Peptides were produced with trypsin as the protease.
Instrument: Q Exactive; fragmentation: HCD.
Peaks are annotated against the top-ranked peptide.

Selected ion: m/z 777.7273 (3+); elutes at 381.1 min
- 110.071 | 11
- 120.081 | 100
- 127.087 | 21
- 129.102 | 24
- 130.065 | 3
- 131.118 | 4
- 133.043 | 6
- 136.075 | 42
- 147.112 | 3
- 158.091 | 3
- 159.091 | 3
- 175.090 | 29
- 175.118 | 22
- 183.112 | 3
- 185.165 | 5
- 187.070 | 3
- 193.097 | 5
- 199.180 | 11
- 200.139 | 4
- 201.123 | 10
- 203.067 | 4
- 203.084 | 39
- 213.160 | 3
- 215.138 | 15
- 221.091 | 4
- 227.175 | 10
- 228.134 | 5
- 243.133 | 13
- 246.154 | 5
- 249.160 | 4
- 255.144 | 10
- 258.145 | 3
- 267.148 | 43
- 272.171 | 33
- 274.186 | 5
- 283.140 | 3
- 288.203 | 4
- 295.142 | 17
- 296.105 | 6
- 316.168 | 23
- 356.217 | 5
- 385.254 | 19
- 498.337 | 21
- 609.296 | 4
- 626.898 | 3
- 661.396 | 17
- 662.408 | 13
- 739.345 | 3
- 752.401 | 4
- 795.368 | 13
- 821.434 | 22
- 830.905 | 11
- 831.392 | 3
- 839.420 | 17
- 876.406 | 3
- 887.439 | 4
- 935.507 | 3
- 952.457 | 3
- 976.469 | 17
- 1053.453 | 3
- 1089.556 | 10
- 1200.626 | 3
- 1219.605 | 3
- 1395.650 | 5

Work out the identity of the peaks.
{"110.07": "immonium H", "120.08": "immonium F", "158.09": "y1-NH3", "175.09": "a2", "175.12": "y1", "203.08": "b2", "274.19": "y2", "316.17": "b3", "356.22": "int(LLE)", "752.40": "y6", "795.37": "y13++", "830.91": "y14++", "839.42": "y7", "887.44": "y15++", "976.47": "y8", "1089.56": "y9"}

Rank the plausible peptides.
AMLLEIANEQELHSFTTEVR (almost certain, 99%)

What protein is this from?
K Homology domain-containing protein (TRIADDRAFT_26766, B3S083, Trichoplax adhaerens), residues 689 to 708.

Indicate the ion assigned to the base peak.
m/z 120.081 is assigned as immonium F, that is, the immonium ion of phenylalanine.